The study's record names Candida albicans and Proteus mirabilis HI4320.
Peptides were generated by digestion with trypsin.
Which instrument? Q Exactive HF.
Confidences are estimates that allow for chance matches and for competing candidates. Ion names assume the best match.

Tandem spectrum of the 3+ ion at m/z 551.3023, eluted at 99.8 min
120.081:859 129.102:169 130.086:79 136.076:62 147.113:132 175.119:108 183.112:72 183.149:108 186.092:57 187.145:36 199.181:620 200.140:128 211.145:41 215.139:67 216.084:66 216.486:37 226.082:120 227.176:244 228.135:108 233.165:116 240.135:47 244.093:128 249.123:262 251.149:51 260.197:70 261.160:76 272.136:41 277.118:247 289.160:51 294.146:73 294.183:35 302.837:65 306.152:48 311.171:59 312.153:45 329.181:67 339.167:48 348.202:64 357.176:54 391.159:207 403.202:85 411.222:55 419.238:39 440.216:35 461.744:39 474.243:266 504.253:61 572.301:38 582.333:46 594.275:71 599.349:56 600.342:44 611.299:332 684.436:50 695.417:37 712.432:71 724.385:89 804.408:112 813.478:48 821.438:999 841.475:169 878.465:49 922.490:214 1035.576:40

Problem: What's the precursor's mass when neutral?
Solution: 1650.885 Da, i.e. (m/z − 1.00728) × 3.

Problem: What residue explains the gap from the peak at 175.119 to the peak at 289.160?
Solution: Between the peaks lies a gap of 114.041, matching asparagine (N), for which the residue mass is 114.043.

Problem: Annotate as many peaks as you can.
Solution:
ion	m/z
y1 +R	175.12
y2 +N	289.16
y3 +N	403.20
y4 +A	474.24
y5 +H	611.30
y5^2	306.15
y6 +L	724.39
y7 +P	821.44
y7^2	411.22
y8 +T	922.49
y8^2	461.74
y9 +L	1035.58
b2 +IL	227.18
y2-NH3	272.14
y5-NH3	594.28
y7-NH3	804.41
a2	199.18
internal-PL-CO	183.15
internal-LT-CO	187.15
internal-NL-CO	200.14
internal-PL	211.15
internal-LT	215.14
internal-EN-H2O	226.08
internal-NL	228.14
internal-LF-CO	233.17
internal-EN	244.09
internal-FE-CO	249.12
internal-LH	251.15
internal-LF	261.16
internal-FE	277.12
internal-NLT-H2O	311.17
internal-NLT	329.18
internal-ENL-H2O	339.17
internal-PLH	348.20
internal-ENL	357.18
internal-FEN	391.16
internal-PLHA	419.24
Imm-F	120.08

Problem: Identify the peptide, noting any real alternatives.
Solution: ILFENLTPLHANNR - 99%

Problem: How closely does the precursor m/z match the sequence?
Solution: The error is +0.5 ppm, given a calculated m/z of 551.3020.

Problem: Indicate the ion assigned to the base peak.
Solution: The peak at m/z 821.438 comes from y7, that is, the last 7 residues (PLHANNR), charge 1+.

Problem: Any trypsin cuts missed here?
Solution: There are none.

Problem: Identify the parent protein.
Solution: Transcription termination factor Rho (rho, B4F1V5, Proteus mirabilis), residues 131 to 144.